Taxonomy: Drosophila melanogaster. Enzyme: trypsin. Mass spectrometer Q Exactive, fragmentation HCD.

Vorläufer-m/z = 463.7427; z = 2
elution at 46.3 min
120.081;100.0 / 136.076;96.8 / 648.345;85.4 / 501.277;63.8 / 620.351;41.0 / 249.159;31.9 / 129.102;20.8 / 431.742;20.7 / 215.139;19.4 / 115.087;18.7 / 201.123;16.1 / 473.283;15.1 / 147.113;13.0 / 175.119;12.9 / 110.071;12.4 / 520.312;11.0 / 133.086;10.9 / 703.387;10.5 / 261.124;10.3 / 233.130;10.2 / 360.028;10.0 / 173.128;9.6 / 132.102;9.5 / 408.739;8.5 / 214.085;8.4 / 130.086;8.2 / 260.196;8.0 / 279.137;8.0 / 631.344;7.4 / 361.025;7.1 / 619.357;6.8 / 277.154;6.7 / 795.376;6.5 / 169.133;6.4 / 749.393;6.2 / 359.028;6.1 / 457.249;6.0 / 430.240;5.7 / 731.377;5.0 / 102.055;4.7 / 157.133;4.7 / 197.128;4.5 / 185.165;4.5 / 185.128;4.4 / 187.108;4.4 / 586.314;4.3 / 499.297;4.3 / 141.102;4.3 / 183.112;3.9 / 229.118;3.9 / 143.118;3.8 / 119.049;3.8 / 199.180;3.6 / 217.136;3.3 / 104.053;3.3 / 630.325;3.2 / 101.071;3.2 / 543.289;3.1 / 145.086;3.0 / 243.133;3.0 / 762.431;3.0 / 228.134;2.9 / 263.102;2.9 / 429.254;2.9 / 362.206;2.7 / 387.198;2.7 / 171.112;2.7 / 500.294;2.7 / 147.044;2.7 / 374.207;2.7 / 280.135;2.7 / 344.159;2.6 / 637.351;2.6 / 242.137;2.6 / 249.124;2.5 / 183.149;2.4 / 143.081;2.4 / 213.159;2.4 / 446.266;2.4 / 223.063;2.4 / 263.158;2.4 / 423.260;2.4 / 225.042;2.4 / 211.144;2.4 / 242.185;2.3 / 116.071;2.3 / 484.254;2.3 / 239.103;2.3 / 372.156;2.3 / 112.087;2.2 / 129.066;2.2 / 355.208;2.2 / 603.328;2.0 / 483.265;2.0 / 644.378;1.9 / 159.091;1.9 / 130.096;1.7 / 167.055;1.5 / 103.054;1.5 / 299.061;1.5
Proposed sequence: RATTAFM(ox)L, probability 95%
PTMs: oxidation on M7 | Elemental formula: C40H67N11O12S | Monoisotopic mass: 925.4691 Da | Error: +1.8 ppm | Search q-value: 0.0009 | Protein: FACT complex subunit Ssrp1 (Ssrp, Q05344) | Protein positions: 557-564 | Species: Drosophila melanogaster | Precursor neutral mass: 925.471 Da
Fragment assignments: 120.081 imm(F), 648.345 b6, 501.277 b5, 620.351 a6, 431.742 precursor-CH4SO++, 215.139 y2-CH4SO, 473.283 a5, 261.124 y2-H2O, 132.102 y1, 279.137 y2, 795.376 b7, 430.240 b4, 731.377 b7-CH4SO, 104.053 imm(M), 362.206 y3-CH4SO, 242.137 b5-H2O++, 484.254 b5-NH3, 112.087 imm(R-NH3), 483.265 b5-H2O